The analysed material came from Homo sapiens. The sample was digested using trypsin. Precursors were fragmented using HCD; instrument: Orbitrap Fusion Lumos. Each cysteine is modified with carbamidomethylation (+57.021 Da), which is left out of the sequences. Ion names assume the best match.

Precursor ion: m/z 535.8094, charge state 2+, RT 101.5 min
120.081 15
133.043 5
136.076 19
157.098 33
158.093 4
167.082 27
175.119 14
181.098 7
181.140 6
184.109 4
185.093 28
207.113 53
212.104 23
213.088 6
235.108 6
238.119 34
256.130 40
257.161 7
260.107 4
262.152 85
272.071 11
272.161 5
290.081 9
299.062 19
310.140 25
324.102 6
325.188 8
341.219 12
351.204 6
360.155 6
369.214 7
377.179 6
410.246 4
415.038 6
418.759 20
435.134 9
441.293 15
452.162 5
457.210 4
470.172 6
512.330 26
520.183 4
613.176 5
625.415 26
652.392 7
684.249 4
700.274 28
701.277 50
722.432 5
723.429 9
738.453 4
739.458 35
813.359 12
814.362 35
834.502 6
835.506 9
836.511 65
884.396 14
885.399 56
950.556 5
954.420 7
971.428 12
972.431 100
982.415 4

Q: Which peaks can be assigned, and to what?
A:
* 181.140 = y1
* 441.293 = y3
* 512.330 = y4
* 625.415 = y5
* 739.458 = y6
* 836.511 = y7
* 418.759 = y7^2
* 235.108 = b2
* 722.432 = y6-17
* 410.246 = y7-17^2
* 207.113 = a2
* 325.188 = internal PNL
* 120.081 = imm. F

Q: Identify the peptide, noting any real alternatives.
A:
#1 SFPNLAFIR(+6.02) | 0.99

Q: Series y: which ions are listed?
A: y1, y3, y4, y5, y6 and y7.

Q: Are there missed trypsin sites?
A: Missed cleavages: none.